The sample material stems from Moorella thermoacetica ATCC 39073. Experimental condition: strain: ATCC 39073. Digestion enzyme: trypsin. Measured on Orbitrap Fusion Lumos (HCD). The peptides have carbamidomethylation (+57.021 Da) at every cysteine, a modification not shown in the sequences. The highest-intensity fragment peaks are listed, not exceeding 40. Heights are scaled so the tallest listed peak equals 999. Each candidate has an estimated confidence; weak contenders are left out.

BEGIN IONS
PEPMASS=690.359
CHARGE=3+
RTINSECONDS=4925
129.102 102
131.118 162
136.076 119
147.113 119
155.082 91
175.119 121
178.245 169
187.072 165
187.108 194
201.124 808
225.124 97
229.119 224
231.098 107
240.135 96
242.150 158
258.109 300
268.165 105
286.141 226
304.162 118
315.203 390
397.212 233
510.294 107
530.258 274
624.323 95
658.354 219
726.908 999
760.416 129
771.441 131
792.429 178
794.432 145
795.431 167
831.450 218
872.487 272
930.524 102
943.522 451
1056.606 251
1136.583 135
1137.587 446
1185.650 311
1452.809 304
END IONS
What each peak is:
| m/z | ion |
|---|---|
| 726.908 | y13^2+ |
| 201.124 | a2 |
| 943.522 | y8 |
| 1185.650 | y10 |
| 1452.809 | y13 |
| 258.109 | int GEA |
| 530.258 | y4 |
| 872.487 | y7 |
| 1056.606 | y9 |
| 397.212 | int PGIE |
| 286.141 | b3 |
| 229.119 | b2 |
| 658.354 | y5 |
| 792.429 | y14^2+ |
| 187.072 | int GE |
| 771.441 | y6 |
| 175.119 | y1 |
| 304.162 | y2 |
| 510.294 | int PGIEI |
| 268.165 | int PGI |
| 155.082 | int PG |
Sequence: DLGEAMPGIEIATIKPEER, probability 0.50 or DLGEAMPGLEIATIKPEER, probability 0.50
Observed mass: 2068.055 Da